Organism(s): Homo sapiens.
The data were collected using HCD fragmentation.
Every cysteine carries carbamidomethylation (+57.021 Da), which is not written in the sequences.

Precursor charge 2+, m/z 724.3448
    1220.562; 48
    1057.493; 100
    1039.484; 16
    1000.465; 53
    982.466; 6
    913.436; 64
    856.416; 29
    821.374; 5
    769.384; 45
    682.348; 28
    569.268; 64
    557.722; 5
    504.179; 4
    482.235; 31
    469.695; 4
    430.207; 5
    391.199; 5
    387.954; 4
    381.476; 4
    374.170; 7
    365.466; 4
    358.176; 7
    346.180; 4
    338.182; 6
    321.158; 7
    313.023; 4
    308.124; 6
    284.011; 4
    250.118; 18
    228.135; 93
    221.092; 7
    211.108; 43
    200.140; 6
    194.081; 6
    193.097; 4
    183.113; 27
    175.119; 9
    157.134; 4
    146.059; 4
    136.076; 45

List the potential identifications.
LNYGSGSSLSGSYR [99%]

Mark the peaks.
175.119 y1, 338.182 y2, 482.235 y4, 569.268 y5, 682.348 y6, 769.384 y7, 856.416 y8, 913.436 y9, 1000.465 y10, 1057.493 y11, 1220.562 y12, 228.135 b2, 391.199 b3, 321.158 y2-NH3, 982.466 y10-H2O, 1039.484 y11-H2O, 211.108 b2-NH3, 374.170 b3-NH3, 430.207 b4-H2O, 200.140 a2, 193.097 int YG-CO, 221.092 int YG, 308.124 int YGS, 136.076 imm. Y